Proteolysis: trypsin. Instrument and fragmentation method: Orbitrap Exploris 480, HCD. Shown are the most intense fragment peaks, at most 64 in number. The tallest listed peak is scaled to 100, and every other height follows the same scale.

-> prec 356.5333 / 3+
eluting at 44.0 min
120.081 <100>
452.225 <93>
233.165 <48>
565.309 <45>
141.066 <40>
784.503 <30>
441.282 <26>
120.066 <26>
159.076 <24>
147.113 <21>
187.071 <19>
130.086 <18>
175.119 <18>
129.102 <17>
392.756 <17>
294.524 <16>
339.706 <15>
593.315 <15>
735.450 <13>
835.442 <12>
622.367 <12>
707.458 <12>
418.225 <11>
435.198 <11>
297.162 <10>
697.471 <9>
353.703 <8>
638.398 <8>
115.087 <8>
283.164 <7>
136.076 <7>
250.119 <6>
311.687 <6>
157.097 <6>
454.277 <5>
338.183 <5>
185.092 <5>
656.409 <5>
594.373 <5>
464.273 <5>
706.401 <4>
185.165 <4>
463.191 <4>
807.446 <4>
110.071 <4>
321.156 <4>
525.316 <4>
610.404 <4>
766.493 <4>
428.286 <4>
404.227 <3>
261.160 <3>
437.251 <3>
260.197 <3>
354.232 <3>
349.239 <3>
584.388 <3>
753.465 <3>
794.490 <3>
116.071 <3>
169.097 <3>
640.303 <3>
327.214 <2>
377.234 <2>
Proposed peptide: LGRHEIEIT [0.85] / none of these [0.15]
Mods: none
Molecular formula: C46H78N14O15
Mass error: +0.9 ppm
Intensity explained: 12%
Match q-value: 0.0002
Precursor neutral mass: 1066.578 Da
Peptide ends: one end was not made by the enzyme
Explained peaks: 120.066: y1 | 327.214: b3 | 464.273: b4 | 593.315: b5 | 297.162: b5(2+) | 706.401: b6 | 353.703: b6(2+) | 835.442: b7 | 418.225: b7(2+) | 807.446: a7 | 110.071: imm. H